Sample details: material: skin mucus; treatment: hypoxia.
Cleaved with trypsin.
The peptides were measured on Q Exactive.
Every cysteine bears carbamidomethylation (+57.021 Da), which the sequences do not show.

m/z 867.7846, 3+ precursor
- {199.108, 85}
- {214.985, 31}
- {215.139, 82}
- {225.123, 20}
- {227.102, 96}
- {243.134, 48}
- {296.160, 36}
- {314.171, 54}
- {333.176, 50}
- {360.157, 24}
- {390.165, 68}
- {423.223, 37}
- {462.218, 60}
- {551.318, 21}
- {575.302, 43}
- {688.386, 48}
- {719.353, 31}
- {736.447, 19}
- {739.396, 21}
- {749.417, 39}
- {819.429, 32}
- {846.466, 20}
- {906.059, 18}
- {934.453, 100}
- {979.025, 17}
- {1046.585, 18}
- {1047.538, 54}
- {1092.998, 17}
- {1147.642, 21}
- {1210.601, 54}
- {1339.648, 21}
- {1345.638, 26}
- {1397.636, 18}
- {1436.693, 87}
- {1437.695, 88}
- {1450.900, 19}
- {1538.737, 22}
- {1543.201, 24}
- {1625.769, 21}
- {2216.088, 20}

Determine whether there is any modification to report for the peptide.
No, nothing to report.

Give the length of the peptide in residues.
23 amino acid residues.

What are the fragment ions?
333.176: y3
462.218: y4
575.302: y5
688.386: y6
819.429: y7
934.453: y8
1047.538: y9
1210.601: y10
1339.648: y11
1436.693: y12
243.134: b2
314.171: b3
225.123: b2-H2O
296.160: b3-H2O
749.417: b7-H2O
846.466: b8-H2O
1046.585: b10-H2O
1147.642: b11-H2O
215.139: a2
199.108: int(TP)
227.102: int(PE)
360.157: int(IDM)
390.165: int(PEY)
423.223: int(PDPL)
1437.695: y12 13C

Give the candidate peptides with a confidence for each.
EIALKPDPLSTPEYIDMLIEGEK
Conf.: very strong, 99%

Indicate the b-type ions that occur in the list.
b2 and b3.

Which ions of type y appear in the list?
y3, y4, y5, y6, y7, y8, y9, y10, y11 and y12.

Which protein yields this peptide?
Uncharacterized LOC115572117 (LOC115573380, A0A671WYR2), residues 1454 to 1476; it is shared, with other genes numbering 1.